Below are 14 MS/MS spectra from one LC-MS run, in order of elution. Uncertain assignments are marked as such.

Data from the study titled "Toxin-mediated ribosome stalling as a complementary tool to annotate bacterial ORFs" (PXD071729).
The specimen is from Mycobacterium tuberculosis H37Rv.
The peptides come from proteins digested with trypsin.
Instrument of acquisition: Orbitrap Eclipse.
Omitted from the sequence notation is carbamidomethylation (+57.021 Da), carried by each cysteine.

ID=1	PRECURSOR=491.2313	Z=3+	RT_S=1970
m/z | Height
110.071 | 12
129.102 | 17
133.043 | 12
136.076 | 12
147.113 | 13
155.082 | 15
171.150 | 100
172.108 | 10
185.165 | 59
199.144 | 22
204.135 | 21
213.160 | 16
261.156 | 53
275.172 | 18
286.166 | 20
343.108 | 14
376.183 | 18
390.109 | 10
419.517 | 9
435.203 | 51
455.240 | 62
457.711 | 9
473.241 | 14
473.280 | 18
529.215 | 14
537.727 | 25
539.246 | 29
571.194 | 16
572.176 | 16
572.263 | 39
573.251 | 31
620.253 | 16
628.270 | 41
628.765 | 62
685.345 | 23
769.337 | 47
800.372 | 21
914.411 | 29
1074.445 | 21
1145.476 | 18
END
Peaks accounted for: y1 = 147.113; y2 = 204.135; y3 = 275.172; y4 = 435.203; y5 = 572.263; y6 = 685.345; y7 = 800.372; y8 = 914.411; y8++ = 457.711; y9 = 1074.445; y9++ = 537.727; y10 = 1145.476; y10++ = 573.251; b2 = 199.144; y1-H2O = 129.102; y9-NH3++ = 529.215; y11-H2O++ = 628.270; y11-NH3++ = 628.765; b7-H2O = 769.337; a2 = 171.150; int. CND = 390.109; H immonium = 110.071; C(cam) immonium = 133.043
Sequence: VVQACNDLHCAGK (prob. 0.99)
Backbone bonds with an ion: 11 of 12; Protein's organism: Mycobacterium tuberculosis

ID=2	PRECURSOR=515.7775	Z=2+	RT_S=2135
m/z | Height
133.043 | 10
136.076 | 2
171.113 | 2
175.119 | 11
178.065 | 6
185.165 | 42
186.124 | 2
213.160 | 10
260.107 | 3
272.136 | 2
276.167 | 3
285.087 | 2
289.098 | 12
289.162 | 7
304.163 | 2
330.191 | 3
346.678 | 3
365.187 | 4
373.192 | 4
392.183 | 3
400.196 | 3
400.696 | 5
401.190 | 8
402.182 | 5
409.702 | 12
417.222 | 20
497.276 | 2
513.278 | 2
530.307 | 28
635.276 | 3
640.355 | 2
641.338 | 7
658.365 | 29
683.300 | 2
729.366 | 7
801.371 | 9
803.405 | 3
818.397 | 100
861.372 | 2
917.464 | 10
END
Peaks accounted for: y1 = 175.119; y2 = 289.162; y3 = 417.222; y4 = 530.307; y5 = 658.365; y6 = 818.397; y6++ = 409.702; y7 = 917.464; b2 = 213.160; b3 = 373.192; y2-NH3 = 272.136; y3-NH3 = 400.196; y4-NH3 = 513.278; y5-NH3 = 641.338; y6-NH3 = 801.371; y6-NH3++ = 401.190; a2 = 185.165; int. VC = 260.107; int. CQ = 289.098; int. CQI = 402.182; C(cam) immonium = 133.043
Sequence: LVCQIQNR (prob. 0.99)
Backbone bonds with an ion: 7 of 7; Protein's organism: Mycobacterium tuberculosis

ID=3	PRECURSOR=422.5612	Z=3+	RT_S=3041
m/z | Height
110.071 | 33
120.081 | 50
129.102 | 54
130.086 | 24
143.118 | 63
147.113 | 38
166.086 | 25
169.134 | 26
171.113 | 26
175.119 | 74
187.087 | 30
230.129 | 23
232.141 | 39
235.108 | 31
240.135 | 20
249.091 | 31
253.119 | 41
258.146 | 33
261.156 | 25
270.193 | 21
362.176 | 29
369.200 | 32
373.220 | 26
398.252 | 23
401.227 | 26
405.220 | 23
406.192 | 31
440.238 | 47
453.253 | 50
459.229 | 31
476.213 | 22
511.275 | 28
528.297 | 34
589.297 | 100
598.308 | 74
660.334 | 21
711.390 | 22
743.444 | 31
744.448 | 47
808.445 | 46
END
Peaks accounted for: y1 = 147.113; y2 = 261.156; b2 = 270.193; b3 = 398.252; y1-H2O = 129.102; y1-NH3 = 130.086; p-CH4SO+++ = 401.227; F immonium = 120.081
Sequence: RLQEM[+15.9949]AFLNK (prob. 0.90)
Backbone bonds with an ion: 4 of 9; Protein's organism: Mycobacterium tuberculosis
Probable second peptide in the scan: TM[+15.9949]IPPLSAAGHR, 3+, precursor 422.89. Ions: y1 = 175.119; b2 = 249.091; b3 = 362.176; y3 = 369.200; y4 = 440.238; b4 = 459.229; y5 = 511.275; y6 = 598.308; y7 = 711.390; y8 = 808.445

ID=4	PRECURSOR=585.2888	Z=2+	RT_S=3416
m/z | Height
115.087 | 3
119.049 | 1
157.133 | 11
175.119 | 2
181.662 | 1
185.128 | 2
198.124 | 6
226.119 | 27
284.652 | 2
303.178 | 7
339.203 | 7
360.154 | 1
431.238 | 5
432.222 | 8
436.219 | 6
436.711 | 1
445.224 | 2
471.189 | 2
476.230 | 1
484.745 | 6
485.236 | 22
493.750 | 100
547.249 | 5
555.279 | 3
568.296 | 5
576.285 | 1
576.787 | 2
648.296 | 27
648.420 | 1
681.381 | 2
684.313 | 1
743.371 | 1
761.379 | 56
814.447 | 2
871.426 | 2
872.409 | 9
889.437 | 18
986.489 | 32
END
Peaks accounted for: y1 = 175.119; y4 = 431.238; y5 = 568.296; y5++ = 284.652; y6 = 681.381; b3 = 360.154; b4-H2O = 471.189; p-H2O++ = 576.285; p-H2O++ iso1 = 576.787
Sequence: [-17.0265]-QFTELHGQAR (prob. 0.90)
Backbone bonds with an ion: 5 of 9; Protein's organism: Mycobacterium tuberculosis
Probable second peptide in the scan: ALPQLTDEQR, 2+, precursor 585.81. Ions: b2 = 185.128; y2 = 303.178; y3 = 432.222; y4 = 547.249; y5 = 648.296; y6 = 761.379; y7 = 889.437; y8 = 986.489

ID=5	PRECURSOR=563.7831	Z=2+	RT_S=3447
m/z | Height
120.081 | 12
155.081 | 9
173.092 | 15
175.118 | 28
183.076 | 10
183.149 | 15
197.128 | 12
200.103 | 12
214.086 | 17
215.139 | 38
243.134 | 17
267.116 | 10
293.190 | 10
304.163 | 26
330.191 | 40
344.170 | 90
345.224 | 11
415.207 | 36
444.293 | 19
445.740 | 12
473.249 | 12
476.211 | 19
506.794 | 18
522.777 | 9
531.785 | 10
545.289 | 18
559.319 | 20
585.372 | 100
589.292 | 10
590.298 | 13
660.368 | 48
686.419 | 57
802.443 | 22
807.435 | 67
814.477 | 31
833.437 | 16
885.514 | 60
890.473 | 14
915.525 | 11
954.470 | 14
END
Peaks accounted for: y1 = 175.118; y3 = 345.224; y4 = 444.293; y5 = 559.319; y6 = 660.368; y7 = 807.435; y8 = 954.470; b2 = 173.092; y8-CH4SO = 890.473; b2-H2O = 155.081; p-CH4SO++ = 531.785; F immonium = 120.081
Sequence: ATM[+15.9949]FTDVAVR (prob. 0.99)
Backbone bonds with an ion: 7 of 9; Protein's organism: Mycobacterium tuberculosis
Probable second peptide in the scan: ELAQTPLVTR, 2+, precursor 564.33. Ions: b2 = 243.134; y5 = 585.372; y6 = 686.419; y7 = 814.477; y8 = 885.514

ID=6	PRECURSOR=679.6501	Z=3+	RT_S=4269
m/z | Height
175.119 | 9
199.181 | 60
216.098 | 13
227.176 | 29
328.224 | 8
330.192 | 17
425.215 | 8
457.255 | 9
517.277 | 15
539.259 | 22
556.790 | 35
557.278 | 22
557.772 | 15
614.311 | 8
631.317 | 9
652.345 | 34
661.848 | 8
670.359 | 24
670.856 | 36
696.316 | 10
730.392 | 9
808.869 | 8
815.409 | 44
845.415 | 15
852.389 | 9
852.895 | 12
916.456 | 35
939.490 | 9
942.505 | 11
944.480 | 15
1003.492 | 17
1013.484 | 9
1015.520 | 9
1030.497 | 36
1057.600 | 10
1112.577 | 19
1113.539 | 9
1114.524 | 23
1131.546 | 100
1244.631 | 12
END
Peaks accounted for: y1 = 175.119; y4 = 517.277; y12++ = 696.316; y15++ = 808.869; y16++ = 852.389; b6-H2O = 557.278; b11-H2O = 1114.524; y16++ iso1 = 852.895
Sequence: GYLSGPAPEYPDGDTRGER (prob. 0.90)
Backbone bonds with an ion: 5 of 18; Protein's organism: Mycobacterium tuberculosis
Probable second peptide in the scan: ILTNTYINSYR, 2+, precursor 679.36. Ions: b2 = 227.176; b3 = 328.224; y3 = 425.215; y4 = 539.259; y5 = 652.345; y6 = 815.409; y7 = 916.456; y8 = 1030.497; y9 = 1131.546; y10 = 1244.631

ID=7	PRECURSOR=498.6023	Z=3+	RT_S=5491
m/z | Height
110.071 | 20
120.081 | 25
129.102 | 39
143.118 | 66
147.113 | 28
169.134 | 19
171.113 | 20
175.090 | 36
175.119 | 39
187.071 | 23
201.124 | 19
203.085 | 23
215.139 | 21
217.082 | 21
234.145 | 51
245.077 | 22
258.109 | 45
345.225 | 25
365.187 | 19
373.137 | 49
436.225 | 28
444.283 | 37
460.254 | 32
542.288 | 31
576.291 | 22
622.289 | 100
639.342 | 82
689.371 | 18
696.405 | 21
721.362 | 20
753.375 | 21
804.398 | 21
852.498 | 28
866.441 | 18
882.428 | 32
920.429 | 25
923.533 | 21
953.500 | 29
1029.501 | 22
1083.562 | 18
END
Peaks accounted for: y1 = 175.119; y4 = 542.288; y5 = 639.342; y8 = 953.500; b10 = 1083.562; H immonium = 110.071
Sequence: VDVNLSQVPMHVR (prob. 0.90)
Backbone bonds with an ion: 5 of 12; Protein's organism: Mycobacterium tuberculosis
Probable second peptide in the scan: DEQIGDLVGEAMSK, 3+, precursor 497.91. Ions: y1 = 147.113; y2 = 234.145; b2 = 245.077; y3 = 365.187; b3 = 373.137; y4 = 436.225; y6 = 622.289

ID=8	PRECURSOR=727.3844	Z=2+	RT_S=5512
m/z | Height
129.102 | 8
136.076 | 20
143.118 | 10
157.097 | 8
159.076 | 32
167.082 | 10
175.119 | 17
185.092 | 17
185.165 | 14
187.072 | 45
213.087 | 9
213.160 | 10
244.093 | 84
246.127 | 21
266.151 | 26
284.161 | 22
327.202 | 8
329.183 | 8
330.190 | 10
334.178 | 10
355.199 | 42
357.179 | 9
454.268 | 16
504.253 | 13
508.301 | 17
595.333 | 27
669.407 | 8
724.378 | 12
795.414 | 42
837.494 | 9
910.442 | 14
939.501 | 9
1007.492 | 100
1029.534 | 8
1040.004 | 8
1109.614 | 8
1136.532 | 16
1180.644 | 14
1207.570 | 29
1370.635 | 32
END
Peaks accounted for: y1 = 175.119; y8 = 939.501; y10 = 1109.614; y11 = 1180.644; a2 = 246.127
Sequence: CIAGLTANVEHLR (prob. 0.90)
Backbone bonds with an ion: 4 of 12; Protein's organism: Mycobacterium tuberculosis
Probable second peptide in the scan: DAGLPSVAVYAEPDAESPHVR, 3+, precursor 727.36. Ions: b2 = 187.072; b3 = 244.093; b4 = 357.179; y4 = 508.301; y5 = 595.333; y6 = 724.378; y7 = 795.414; y8 = 910.442; y9 = 1007.492; y10 = 1136.532; y11 = 1207.570; y12 = 1370.635

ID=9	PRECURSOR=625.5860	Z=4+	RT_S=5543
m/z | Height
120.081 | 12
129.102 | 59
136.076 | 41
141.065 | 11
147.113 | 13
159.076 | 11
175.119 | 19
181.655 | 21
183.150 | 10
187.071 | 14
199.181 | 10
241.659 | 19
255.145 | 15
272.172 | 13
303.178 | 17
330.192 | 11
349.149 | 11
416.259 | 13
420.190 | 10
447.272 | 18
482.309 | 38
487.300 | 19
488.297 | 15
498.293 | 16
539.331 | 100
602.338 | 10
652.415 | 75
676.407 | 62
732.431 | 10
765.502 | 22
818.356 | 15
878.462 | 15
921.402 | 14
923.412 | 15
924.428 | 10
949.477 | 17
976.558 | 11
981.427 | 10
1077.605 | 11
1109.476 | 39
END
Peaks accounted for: y1 = 147.113; y12++ = 676.407; b3 = 349.149; b4 = 420.190; b9 = 921.402; y1-H2O = 129.102; Y immonium = 136.076
Sequence: YGQAVAESDVQPLGRPNIEVTKK (prob. 0.60); or other (prob. 0.40)

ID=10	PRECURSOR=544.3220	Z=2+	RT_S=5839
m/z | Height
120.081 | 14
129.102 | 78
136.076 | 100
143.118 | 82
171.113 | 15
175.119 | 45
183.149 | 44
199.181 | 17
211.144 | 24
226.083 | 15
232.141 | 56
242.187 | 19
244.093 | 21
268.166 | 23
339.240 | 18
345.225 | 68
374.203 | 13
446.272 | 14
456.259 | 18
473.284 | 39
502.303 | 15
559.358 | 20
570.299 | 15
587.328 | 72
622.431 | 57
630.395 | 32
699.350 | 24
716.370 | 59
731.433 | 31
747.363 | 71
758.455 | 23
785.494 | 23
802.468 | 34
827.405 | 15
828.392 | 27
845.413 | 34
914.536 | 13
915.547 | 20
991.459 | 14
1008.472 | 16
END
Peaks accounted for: y7 = 731.433; y8 = 802.468; y9 = 915.547; y1-H2O = 129.102; y2-H2O = 242.187; b3-H2O = 268.166
Sequence: ATLASLAAELK (prob. 0.90)
Backbone bonds with an ion: 3 of 10; Protein's organism: Mycobacterium tuberculosis
Probable second peptide in the scan: GLLKPIYEENQLGR, 3+, precursor 543.97. Ions: b2 = 171.113; y1 = 175.119; y2 = 232.141; y3 = 345.225; y4 = 473.284; y5 = 587.328; b6 = 622.431; y6 = 716.370; b7 = 785.494; y7 = 845.413; b8 = 914.536; y8 = 1008.472

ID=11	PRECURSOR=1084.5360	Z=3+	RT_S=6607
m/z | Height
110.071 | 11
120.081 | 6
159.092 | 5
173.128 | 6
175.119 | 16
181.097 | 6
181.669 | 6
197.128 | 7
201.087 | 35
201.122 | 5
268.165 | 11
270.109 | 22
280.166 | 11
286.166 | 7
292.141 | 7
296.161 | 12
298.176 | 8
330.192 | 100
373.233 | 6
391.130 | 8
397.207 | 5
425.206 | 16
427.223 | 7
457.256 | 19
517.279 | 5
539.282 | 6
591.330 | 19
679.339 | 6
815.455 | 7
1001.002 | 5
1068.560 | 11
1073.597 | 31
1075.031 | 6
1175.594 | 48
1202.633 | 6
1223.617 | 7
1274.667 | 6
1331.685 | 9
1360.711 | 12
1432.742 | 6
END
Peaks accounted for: y1 = 175.119; y10 = 1073.597; y11 = 1202.633; y13 = 1360.711; y18++ = 1001.002; b3 = 296.161; b4 = 425.206; a2 = 197.128; a3 = 268.165; a4 = 397.207; int. PGD = 270.109; int. PTV-H2O = 280.166; int. PGH = 292.141; int. PTV = 298.176; H immonium = 110.071; F immonium = 120.081; W immonium = 159.092
Sequence: [-17.0265]-QLAELPGDPTVFPGHWYSAEPSASLSEVKR (prob. 0.60); or other (prob. 0.40)

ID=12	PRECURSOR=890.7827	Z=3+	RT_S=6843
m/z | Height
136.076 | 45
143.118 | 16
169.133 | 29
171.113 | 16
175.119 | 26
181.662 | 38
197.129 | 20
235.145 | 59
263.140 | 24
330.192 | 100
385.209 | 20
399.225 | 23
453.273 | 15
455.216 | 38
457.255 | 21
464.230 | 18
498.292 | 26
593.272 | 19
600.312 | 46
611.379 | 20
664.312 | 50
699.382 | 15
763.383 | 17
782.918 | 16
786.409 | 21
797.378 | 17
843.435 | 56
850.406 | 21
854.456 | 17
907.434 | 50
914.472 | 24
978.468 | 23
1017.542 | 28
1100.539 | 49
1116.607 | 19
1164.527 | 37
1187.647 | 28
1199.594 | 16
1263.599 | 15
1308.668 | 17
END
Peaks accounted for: y1 = 175.119; y4 = 464.230; y5 = 593.272; y6 = 664.312; y7 = 763.383; y8 = 850.406; y9 = 907.434; y10 = 978.468; y12 = 1164.527; y13 = 1263.599; b2 = 171.113; b4 = 385.209; b5 = 498.292; b6 = 611.379; b9 = 854.456; b13 = 1308.668; y6-CH4SO = 600.312; y7-CH4SO = 699.382; y8-CH4SO = 786.409; y9-CH4SO = 843.435; y10-CH4SO = 914.472; y12-CH4SO = 1100.539; a2 = 143.118; int. DLLG = 399.225; int. DPEL = 455.216
Sequence: GLVDLLGADPELDVVGEAGSVAEAM[+15.9949]AR (prob. 0.99)
Backbone bonds with an ion: 16 of 26; Protein's organism: Mycobacterium tuberculosis

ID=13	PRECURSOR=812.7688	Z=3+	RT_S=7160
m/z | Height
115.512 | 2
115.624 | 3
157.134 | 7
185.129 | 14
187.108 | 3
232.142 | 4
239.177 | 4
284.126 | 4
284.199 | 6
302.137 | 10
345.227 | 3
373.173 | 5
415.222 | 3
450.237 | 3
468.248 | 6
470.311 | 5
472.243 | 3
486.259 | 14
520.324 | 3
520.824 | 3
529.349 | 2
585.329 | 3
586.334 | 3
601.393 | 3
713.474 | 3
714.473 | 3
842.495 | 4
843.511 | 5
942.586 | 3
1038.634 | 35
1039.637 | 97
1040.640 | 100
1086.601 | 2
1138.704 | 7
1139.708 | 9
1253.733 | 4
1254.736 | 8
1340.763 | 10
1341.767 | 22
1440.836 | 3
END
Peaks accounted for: y4 = 470.311; y5 = 585.329; y10 = 1086.601; b2 = 185.129; a2 = 157.134
Sequence: ALAADPPILLMDEPFSAVDPVVR (prob. 0.60); or other (prob. 0.40)
Probable second peptide in the scan: LAVSDVPVELAALIGR, 2+, precursor 811.98. Ions: y2 = 232.142; b3 = 284.199; y3 = 345.227; b5 = 486.259; y5 = 529.349; y10 = 1038.634

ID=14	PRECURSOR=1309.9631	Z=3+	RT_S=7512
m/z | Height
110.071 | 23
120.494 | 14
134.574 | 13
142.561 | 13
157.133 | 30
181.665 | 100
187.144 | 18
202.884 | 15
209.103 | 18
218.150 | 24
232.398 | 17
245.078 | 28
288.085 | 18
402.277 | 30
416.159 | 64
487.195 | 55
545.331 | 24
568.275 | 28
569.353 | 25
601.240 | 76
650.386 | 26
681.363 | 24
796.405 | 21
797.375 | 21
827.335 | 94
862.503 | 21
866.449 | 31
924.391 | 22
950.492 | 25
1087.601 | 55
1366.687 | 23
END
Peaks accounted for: y2 = 218.150; y4 = 402.277; y6 = 650.386; b3 = 416.159; b4 = 487.195; b5 = 601.240; b7 = 827.335; b8 = 924.391; int. HA = 209.103; int. DE = 245.078; int. DGD = 288.085; int. PPSTGQ = 568.275; H immonium = 110.071
Sequence: DYHANPEPPSTGQINATLDELDALSDGDLLDFTALAK (prob. 0.60); or other (prob. 0.40)